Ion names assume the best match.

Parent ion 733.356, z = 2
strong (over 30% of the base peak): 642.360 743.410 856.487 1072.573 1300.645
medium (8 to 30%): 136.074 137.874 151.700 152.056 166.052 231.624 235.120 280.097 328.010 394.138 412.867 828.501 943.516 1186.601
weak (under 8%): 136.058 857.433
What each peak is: 166.052 -> y_1 +M(ox), 280.097 -> y_2 +N, 394.138 -> y_3 +N, 642.360 -> b_6, 743.410 -> b_7 +T, 856.487 -> b_8 +L, 943.516 -> b_9 +S, 1072.573 -> b_10 +E, 1186.601 -> b_11 +N, 1300.645 -> b_12 +N
Candidates, best first:
1) AERTLATLSENNM(ox) (very high)
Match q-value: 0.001
Organism: Homo sapiens
Order not fixed by the main ion series: A1-A6

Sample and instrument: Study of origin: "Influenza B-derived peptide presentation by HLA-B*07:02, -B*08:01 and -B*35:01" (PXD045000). Sample species: Homo sapiens. The peptides were not produced by a protease digestion step. Acquired on Q Exactive.